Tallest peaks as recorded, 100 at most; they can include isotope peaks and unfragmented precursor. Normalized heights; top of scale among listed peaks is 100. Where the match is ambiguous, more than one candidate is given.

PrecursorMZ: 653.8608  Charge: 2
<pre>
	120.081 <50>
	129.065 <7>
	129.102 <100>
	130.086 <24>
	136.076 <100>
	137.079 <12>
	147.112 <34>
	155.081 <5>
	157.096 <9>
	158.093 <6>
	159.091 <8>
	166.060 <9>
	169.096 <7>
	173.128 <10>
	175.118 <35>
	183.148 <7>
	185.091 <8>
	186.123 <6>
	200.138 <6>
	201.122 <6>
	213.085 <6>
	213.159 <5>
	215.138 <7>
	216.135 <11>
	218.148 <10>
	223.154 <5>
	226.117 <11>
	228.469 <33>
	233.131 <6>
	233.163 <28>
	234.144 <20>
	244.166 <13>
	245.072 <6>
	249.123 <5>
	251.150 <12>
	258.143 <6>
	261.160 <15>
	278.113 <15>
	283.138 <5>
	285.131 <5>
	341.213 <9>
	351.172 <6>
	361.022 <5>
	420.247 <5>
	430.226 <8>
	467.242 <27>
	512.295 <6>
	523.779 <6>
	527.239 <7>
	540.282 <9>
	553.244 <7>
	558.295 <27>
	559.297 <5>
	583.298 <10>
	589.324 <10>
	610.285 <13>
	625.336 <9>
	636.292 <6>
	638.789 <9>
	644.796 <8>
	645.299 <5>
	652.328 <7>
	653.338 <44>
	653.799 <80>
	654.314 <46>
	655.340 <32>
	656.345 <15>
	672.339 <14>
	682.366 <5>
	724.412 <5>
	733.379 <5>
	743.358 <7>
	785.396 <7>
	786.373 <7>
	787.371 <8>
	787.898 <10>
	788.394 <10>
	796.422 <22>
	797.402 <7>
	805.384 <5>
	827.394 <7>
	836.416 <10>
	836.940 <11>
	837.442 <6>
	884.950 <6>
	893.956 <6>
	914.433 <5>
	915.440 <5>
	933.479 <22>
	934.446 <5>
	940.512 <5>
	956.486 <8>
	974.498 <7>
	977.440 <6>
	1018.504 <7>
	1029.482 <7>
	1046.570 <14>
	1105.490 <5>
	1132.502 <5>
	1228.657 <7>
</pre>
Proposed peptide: FIIHNVYSVSK
ID confidence: 99%
Alternative assignments: n/a
Modified residues: none
Theoretical neutral mass: 1305.7081 Da
Error: -0.8 ppm
Intensity explained: 39%
Bonds covered: 9 of 10
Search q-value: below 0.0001
From protein: DEP domain-containing protein 1B (DEPDC1B, Q8WUY9)
Neutral mass: 1305.707 Da
Order taken from the database: F1-I2
Explained peaks:
F immonium 120.081
y1-H2O 129.102
y1-NH3 130.086
Y immonium 136.076
Y immonium 13C 137.079
y1 147.112
y2-H2O 216.135
a2 233.163
y2 234.144
b2 261.160
y4 420.247
y8²⁺ 467.242
y9²⁺ 523.779
y5 583.298
b5 625.336
y6 682.366
b6 724.412
y7 796.422
y8 933.479
b8-H2O 956.486
b8 974.498
y9 1046.570

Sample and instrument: The sample material stems from Homo sapiens. Experimental condition: strain: HEK-293T; material: nuclear extract; extract: mNeonGreen-Trap immunoprecipitation. Digestion of the proteins employed trypsin. Instrument: Orbitrap Exploris 480; fragmentation: HCD.